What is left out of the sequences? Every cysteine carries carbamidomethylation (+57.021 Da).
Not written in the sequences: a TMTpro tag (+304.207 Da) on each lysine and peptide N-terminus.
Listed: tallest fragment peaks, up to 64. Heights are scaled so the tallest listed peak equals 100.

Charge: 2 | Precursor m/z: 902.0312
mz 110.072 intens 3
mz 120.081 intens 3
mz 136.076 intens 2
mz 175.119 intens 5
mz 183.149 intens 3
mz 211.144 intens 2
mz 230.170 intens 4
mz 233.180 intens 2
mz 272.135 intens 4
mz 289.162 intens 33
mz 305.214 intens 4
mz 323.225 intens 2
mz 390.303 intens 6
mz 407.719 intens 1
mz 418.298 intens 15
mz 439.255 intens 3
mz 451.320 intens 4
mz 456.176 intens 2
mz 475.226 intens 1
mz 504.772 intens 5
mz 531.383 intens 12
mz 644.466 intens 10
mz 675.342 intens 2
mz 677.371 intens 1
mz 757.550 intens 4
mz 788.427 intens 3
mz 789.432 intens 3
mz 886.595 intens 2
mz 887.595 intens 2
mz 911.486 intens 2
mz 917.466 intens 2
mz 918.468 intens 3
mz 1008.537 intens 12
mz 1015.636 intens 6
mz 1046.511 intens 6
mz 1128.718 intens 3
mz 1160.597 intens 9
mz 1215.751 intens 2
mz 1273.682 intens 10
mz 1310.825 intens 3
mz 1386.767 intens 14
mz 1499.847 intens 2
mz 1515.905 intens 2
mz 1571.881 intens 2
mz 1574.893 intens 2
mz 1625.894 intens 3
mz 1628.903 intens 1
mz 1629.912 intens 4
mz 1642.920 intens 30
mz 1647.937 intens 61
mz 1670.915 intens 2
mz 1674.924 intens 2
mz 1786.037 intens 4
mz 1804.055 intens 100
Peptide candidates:
- LLLLEELSLADNR - 99%
Mods: only the fixed ones
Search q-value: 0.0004
Source protein: Mimecan (OGN, A0A9F2N9E9)
Residues: 165-177
Precursor neutral mass: 1802.048 Da
Order not shown by the fragments: A10-D11
Fragment annotation:
175.119: y1
272.135: y2-NH3
289.162: y2
305.214: intact tag
390.303: a1
418.298: b1
475.226: y4
531.383: b2
644.466: b3
675.342: y6
757.550: b4
788.427: y7
886.595: b5
887.595: b5 M+1
917.466: y8
918.468: y8 M+1
1015.636: b6
1046.511: y9
1128.718: b7
1215.751: b8
1310.825: b9-H2O

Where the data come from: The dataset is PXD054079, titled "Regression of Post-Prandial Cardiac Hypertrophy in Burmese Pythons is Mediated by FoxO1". The sample analysed here came from Python bivittatus. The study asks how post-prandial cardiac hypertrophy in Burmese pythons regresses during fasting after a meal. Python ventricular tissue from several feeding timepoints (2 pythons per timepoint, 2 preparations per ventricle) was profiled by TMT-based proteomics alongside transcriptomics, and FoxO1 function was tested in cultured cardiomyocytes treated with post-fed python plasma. Conditions of this sample: material: heart ventricle tissue; mixed: pooled feeding timepoints (TMT multiplex). The protein sample was treated with trypsin for digestion. These spectra were measured on Q Exactive HF-X. Charge deconvolution was applied to those fragments whose charge was readable.